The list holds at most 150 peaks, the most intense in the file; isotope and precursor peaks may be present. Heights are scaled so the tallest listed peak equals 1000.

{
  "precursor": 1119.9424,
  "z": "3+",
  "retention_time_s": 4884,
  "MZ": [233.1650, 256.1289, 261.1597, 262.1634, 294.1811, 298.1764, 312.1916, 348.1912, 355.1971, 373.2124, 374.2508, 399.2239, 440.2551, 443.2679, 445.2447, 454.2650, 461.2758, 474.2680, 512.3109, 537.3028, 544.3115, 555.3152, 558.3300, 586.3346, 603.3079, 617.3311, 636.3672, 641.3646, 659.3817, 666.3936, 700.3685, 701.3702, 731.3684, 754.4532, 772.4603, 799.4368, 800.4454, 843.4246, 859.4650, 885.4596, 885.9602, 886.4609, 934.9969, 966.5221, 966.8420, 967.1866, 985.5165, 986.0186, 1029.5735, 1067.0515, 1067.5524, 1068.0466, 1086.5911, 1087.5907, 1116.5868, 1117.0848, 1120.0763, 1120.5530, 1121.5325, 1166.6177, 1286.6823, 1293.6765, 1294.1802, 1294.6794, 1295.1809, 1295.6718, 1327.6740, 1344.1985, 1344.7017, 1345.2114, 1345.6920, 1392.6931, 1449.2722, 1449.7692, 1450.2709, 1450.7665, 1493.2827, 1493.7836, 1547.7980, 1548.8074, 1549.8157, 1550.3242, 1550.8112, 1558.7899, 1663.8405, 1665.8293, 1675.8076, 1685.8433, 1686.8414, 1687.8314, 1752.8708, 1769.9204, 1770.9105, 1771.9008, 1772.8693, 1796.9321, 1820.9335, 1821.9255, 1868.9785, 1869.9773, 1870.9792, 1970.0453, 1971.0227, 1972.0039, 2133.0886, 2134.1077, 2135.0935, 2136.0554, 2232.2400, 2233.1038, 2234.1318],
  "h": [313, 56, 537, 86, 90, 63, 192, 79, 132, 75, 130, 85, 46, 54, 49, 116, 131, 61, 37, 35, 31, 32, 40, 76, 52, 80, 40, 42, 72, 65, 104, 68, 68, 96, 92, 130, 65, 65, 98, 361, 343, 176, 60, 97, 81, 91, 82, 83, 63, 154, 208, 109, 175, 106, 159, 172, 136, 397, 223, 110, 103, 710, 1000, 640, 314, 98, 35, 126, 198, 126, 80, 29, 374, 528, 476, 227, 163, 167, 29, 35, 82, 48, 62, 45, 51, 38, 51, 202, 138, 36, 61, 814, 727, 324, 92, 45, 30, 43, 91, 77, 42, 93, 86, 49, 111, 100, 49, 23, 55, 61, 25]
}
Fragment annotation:
- y25++ isotope, 1294.1802
- y17+, 1769.9204
- y17+ isotope, 1770.9105
- y25++, 1293.6765
- y25++ 2nd isotope, 1294.6794
- b2+, 261.1597
- y28++ isotope, 1449.7692
- y28++ 2nd isotope, 1450.2709
- y28++, 1449.2722
- y17++, 885.4596
- y17++ isotope, 885.9602
- y17+ 2nd isotope, 1771.9008
- y25++ 3rd isotope, 1295.1809
- a2+, 233.1650
- y28++ 3rd isotope, 1450.7665
- y20++ isotope, 1067.5524
- y26++ isotope, 1344.7017
- int PLT, 312.1916
- y17++ 2nd isotope, 886.4609
- y10+, 1086.5911
- y21++ isotope, 1117.0848
- y21++, 1116.5868
- y20++, 1067.0515
- int PSAV, 355.1971
- b4+, 461.2758
- y26++, 1344.1985
- y26++ 2nd isotope, 1345.2114
- int PSAVV, 454.2650
- y20+, 2133.0886
- y20++ 2nd isotope, 1068.0466
- y10+ isotope, 1087.5907
- y20+ isotope, 2134.1077
- y7+, 859.4650
- b7-H2O+, 754.4532
- y19+, 1970.0453
- b7+, 772.4603
- y18+, 1868.9785
- int PLT-H2O, 294.1811
- b2+ isotope, 262.1634
- int SPLT, 399.2239
- y19++ isotope, 986.0186
- y19++, 985.5165
- int PSAVVY, 617.3311
- int FLS, 348.1912
- y18+ isotope, 1869.9773
- y6+, 731.3684
- y9+, 1029.5735
- int LSP, 298.1764
- y17-NH3+, 1752.8708
- y4+, 474.2680
- y18++, 934.9969
- int PSA, 256.1289
- b4-H2O+, 443.2679
- y5+, 603.3079
- y20+ 2nd isotope, 2135.0935
- int FLSP, 445.2447
- y18+ 2nd isotope, 1870.9792
- b5+, 558.3300
Assignment: LFLSPLTPSAVVYTVPNSGQTVGAVKQEGLER (99%)
Modifications: none; Chemical formula: C151H245N39O47; Calculated mass: 3356.7980 Da; Share of listed intensity explained: 74%; Bond coverage: 16 of 31; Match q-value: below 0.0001; Source protein: Homeobox protein SIX4 (Six4, Q61321); Position in protein: 537-568; Protein's organism: Mus musculus; Residues whose order the peaks leave open: L1-F2, L3-S4, P8-V11, P16-V22, A24-V25, G29-R32

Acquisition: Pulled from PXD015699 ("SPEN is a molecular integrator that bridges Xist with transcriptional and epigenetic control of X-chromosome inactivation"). Sample: Mus musculus. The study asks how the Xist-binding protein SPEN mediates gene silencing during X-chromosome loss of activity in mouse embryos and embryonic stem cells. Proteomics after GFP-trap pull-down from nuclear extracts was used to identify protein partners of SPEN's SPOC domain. Recorded for this sample: material: nuclear extract; extract: GFP-trap immunoprecipitate. Digestion of the proteins employed trypsin. The instrument was Q Exactive HF-X, and the fragmentation method was HCD.